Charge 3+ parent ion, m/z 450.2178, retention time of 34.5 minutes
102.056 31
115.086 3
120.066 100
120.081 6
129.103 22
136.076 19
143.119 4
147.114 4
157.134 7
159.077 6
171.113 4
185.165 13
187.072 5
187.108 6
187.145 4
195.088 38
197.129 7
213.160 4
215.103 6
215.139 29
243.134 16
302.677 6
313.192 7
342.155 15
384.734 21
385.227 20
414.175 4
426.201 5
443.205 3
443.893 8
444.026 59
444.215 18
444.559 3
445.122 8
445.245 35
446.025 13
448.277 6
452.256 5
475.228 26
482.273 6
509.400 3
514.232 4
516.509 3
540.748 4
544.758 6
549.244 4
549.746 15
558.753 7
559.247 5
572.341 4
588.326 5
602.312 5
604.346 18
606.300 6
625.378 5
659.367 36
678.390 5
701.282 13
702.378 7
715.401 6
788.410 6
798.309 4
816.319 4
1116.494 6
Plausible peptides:
1) GHFTEEDKATIT 0.99
PTMs: none; Chemical formula: C58H89N15O22; Error: +0.7 ppm; Share of listed intensity explained: 37%; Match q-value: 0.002; Neutral mass: 1347.632 Da; Specificity: one end was not made by the enzyme
Marked peaks:
y1-H2O 102.056
y1 120.066
imm(F) 120.081
b2 195.088
y2-H2O 215.139
b3 342.155
b4 443.205
precursor-H2O 3+ 444.215
b10-H2O 2+ 549.746
b10 2+ 558.753
b6 701.282
b7-H2O 798.309
b7 816.319
b10 1116.494

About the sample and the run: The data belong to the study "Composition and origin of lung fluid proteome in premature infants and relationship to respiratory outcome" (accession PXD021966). The sample was prepared from Homo sapiens. Recorded for this sample: material: tracheal aspirate; clinical group: intubated premature infant with lung injury. Protease for the digest: trypsin. The instrument was Q Exactive, and the fragmentation method was HCD.